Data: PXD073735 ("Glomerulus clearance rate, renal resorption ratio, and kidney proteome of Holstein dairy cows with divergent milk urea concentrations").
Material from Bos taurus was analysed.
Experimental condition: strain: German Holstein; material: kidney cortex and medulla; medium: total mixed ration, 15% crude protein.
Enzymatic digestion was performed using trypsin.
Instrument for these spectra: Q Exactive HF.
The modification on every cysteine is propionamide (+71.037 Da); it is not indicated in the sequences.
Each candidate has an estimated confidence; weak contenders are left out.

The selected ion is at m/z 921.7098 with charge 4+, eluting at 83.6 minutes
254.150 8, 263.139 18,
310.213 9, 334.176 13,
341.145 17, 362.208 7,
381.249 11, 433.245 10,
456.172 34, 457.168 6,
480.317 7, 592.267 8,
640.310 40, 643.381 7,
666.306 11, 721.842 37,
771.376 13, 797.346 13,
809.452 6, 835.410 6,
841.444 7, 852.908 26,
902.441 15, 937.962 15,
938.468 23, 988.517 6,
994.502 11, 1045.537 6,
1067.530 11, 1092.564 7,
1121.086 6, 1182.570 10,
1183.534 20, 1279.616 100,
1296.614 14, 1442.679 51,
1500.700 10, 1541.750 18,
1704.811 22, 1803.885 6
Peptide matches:
- DPQDPIMKEEIFGPVLAVYVYPDEEYKETLR - high, 99%
Chemical formula: C169H255N37O53S
Calculated monoisotopic mass: 3682.8117 Da
Mass error: -0.4 ppm
Explained intensity: 95%
Protein match: Delta-1-pyrroline-5-carboxylate dehydrogenase, mitochondrial (ALDH4A1, A7YWE4)
Residues whose order the peaks leave open: D1-Q3, P5-I6, K8-E10, P14-V15, Y26-R31
Explained peaks:
254.150 8 "int GPV", 263.139 18 "int VY",
310.213 9 "int PVL", 334.176 13 "int AVY",
341.145 17 "b3", 362.208 7 "int VYV",
381.249 11 "int PVLA", 433.245 10 "int AVYV",
456.172 34 "b4", 457.168 6 "unassigned",
480.317 7 "int PVLAV", 592.267 8 "b10²⁺",
640.310 40 "y10²⁺", 643.381 7 "int PVLAVY",
666.306 11 "b6", 721.842 37 "y11²⁺",
771.376 13 "y12²⁺", 797.346 13 "b7",
809.452 6 "y6", 835.410 6 "unassigned",
841.444 7 "unassigned", 852.908 26 "y13²⁺",
902.441 15 "y14²⁺", 937.962 15 "y15²⁺",
938.468 23 "y15²⁺ M+1", 988.517 6 "unassigned",
994.502 11 "y16²⁺", 1045.537 6 "unassigned",
1067.530 11 "y8", 1092.564 7 "y18²⁺",
1121.086 6 "y19²⁺", 1182.570 10 "y9",
1183.534 20 "b10", 1279.616 100 "y10",
1296.614 14 "b11", 1442.679 51 "y11",
1500.700 10 "b13", 1541.750 18 "y12",
1704.811 22 "y13", 1803.885 6 "y14"